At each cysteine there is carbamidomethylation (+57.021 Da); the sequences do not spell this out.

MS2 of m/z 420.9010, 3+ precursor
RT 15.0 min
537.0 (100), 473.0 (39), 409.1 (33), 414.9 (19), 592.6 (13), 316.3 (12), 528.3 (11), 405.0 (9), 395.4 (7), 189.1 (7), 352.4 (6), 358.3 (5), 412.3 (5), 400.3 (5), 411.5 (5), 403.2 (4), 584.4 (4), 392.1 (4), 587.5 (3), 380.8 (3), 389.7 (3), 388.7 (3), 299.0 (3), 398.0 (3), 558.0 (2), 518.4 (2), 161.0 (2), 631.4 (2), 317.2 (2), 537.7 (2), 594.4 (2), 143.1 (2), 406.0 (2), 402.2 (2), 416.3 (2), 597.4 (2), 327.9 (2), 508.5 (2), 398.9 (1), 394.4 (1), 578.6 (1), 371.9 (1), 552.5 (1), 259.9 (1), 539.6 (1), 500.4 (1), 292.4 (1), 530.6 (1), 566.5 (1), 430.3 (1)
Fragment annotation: a2 at 161.0, b2 at 189.1, y6++ at 316.3, y7++ at 380.8, parent-H2O+++ at 414.9, y9++ at 473.0, y5 at 518.4, y10-NH3++ or y10-H2O++ at 528.3, y10++ at 537.0, b11++ at 558.0, y11++ at 587.5, y6 at 631.4
Best candidate: STQIAQ(+0.98)LGRASK
Estimated probability: 98%
Calculated monoisotopic mass: 1259.6834 Da
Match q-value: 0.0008
Organism: Bacillus subtilis
Measured neutral mass: 1259.681 Da

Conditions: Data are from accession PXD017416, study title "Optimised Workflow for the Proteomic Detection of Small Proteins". Organism of origin: Bacillus subtilis subsp. subtilis str. 168. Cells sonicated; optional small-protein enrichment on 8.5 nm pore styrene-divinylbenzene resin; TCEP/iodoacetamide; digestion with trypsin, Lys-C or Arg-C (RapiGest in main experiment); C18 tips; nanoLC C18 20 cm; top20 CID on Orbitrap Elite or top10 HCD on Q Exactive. Recorded for this sample: strain: 168 trp+; material: cells (intracellular proteins); extract: Lys-C digest; method: LTQ Orbitrap Elite, CID. The proteins were cleaved with trypsin. Tandem mass spectra were obtained by CID. Fragments were measured at unit resolution, so match them within 0.5 m/z.